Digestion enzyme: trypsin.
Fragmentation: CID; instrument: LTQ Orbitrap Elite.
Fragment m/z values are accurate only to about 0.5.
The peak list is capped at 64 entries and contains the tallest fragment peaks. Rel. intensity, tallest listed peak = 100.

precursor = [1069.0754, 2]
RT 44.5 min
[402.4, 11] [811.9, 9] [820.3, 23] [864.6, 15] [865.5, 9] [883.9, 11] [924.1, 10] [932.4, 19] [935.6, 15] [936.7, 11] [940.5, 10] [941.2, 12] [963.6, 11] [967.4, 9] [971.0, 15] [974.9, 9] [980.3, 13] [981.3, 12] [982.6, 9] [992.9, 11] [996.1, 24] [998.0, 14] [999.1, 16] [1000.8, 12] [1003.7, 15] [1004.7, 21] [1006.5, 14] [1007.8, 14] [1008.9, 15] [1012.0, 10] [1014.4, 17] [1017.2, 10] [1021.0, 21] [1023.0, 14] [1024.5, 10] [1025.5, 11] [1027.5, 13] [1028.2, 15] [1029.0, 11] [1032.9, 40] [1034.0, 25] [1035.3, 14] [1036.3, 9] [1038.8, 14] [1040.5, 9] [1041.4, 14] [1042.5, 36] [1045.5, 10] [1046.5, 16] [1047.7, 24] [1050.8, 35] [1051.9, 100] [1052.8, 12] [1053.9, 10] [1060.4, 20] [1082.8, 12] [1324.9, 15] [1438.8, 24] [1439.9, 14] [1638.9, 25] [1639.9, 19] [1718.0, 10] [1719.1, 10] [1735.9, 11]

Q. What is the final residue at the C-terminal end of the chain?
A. Arginine, i.e. R.

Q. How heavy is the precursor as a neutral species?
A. The m/z less the proton mass (1.00728), all multiplied by 2, is 2136.136 Da.

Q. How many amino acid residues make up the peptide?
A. It has 18 residues.

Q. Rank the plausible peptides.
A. EQIKSLNNQFASFIDKVR (very high, 99%)

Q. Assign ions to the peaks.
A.
mz,ion
1638.9,y14
1438.8,y12
820.3,y14 2+
1004.7,y17 2+
1060.4,p-H2O 2+
1639.9,y14 isotope
864.6,y7
1324.9,y11
935.6,y8
1439.9,y12 isotope
1082.8,y9
936.7,y8 isotope
1735.9,b15
402.4,y3
940.5,y16 2+
1719.1,b15-H2O isotope
1718.0,b15-H2O
865.5,y7 isotope

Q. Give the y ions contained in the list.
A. y3, y7, y8, y9, y11, y12, y14, y16 and y17.